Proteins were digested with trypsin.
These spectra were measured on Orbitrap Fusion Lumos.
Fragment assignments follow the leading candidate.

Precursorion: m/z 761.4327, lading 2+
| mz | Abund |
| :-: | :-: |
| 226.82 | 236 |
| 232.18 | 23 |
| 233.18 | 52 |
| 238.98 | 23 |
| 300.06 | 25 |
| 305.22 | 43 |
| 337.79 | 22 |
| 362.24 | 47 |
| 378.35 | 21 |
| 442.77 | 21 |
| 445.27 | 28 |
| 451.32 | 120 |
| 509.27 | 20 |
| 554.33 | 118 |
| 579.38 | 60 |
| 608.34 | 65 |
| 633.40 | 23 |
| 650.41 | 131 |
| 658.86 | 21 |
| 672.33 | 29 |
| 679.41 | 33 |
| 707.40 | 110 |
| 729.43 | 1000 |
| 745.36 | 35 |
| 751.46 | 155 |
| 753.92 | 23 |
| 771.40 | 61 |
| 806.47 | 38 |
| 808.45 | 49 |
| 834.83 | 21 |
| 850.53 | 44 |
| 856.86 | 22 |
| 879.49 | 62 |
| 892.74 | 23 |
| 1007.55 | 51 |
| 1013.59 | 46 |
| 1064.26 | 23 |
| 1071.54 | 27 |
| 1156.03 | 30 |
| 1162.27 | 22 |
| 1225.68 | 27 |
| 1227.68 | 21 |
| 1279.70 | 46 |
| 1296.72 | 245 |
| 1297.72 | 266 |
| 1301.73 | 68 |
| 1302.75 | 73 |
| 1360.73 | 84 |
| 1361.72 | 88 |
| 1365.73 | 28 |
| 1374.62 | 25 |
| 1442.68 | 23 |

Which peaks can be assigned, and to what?
451.32,y1+
579.38,y2+
650.41,y3+
751.46,y4+
850.53,y5+
1013.59,y6+
362.24,b1+
509.27,b2+
672.33,b3+
771.40,b4+
1071.54,b7+
445.27,b2-CH4SO+
608.34,b3-CH4SO+
707.40,b4-CH4SO+
808.45,b5-CH4SO+
879.49,b6-CH4SO+
1007.55,b7-CH4SO+
729.43,parent-CH4SO++
305.22,intact tag

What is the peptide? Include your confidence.
1. [TMTpro]-GM[Oxidation]YVTAQK[TMTpro]	0.99